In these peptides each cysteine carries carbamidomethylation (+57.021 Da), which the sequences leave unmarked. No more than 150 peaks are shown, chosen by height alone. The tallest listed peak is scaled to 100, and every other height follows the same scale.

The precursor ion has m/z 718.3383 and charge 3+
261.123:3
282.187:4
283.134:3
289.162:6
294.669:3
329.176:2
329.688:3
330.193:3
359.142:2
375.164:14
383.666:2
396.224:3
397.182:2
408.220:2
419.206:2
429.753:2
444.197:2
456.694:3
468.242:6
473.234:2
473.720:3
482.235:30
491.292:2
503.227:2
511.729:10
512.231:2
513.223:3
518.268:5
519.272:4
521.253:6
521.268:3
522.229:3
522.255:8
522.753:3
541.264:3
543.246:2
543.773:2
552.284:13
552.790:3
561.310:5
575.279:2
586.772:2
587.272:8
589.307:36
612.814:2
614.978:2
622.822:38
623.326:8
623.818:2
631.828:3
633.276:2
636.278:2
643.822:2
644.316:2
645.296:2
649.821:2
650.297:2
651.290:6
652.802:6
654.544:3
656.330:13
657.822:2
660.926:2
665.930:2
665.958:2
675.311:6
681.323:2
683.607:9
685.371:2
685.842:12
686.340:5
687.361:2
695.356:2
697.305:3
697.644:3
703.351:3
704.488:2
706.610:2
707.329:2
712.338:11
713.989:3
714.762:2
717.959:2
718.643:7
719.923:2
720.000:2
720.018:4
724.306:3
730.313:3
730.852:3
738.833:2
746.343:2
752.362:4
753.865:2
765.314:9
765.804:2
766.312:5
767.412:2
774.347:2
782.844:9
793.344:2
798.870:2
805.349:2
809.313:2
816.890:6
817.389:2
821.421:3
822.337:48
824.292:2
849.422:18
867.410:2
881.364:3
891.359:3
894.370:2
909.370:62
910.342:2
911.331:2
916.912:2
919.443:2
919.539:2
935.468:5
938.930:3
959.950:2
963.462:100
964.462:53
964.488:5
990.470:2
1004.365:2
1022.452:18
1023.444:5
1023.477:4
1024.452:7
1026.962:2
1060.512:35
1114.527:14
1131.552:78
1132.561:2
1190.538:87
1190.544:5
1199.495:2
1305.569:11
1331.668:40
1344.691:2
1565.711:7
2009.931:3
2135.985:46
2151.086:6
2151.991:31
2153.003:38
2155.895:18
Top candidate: FRDVAPYNPALSGDETMGGR 99%
Formula: C92H141N27O31S
Precursor mass error: -3.6 ppm
Intensity explained: 62%
Bond coverage: 14 of 19
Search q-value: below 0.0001
Protein: Outer membrane protein assembly factor BamA (Amuc_1053, B2UQZ4)
Residues the ladder does not order: F1-D3, P6-Y7, G18-R20
Fragment ions: y3 at 289.162, y5 at 521.253, y6 at 650.297, y7 at 765.314, y8 at 822.337, y9 at 909.370, y10 at 1022.452, y10²⁺ at 511.729, y12 at 1190.544, y13²⁺ at 652.802, y15²⁺ at 782.844, b3 at 419.206, b4 at 518.268, b5 at 589.307, b7 at 849.422, b8 at 963.462, b8²⁺ at 482.235, b9 at 1060.512, b10 at 1131.552, b11²⁺ at 622.822, b12 at 1331.668, b14²⁺ at 752.362, b15²⁺ at 816.890, b16²⁺ at 867.410, y9-H2O at 891.359, y12-H2O²⁺ at 586.772, y15-NH3²⁺ at 774.347, y18-NH3²⁺ at 916.912, b8-H2O²⁺ at 473.234, b8-NH3²⁺ at 473.720, b9-NH3²⁺ at 522.255, b10-NH3 at 1114.527, b12-NH3²⁺ at 657.822, b13-H2O²⁺ at 685.842, a5 at 561.310, a7 at 821.421, a8 at 935.468, precursor-H2O³⁺ at 712.338, precursor at 2153.003, int PY at 261.123, int PYN at 375.164, int NPAL at 396.224, y10²⁺ iso1 at 512.231, b4 iso1 at 519.272, b9-NH3²⁺ iso1 at 522.753, b11²⁺ iso1 at 623.326, b13-H2O²⁺ iso1 at 686.340, y7 iso1 at 766.312, b15²⁺ iso1 at 817.389, b8 iso1 at 964.462, b10 iso1 at 1132.561

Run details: Species: Akkermansia muciniphila ATCC BAA-835. The sample: strain: ATCC BAA-835; treatment: monoculture; medium: BHI base medium; material: cell pellet; time: 24 h. Protease used: trypsin. The measurements were made on timsTOF Pro.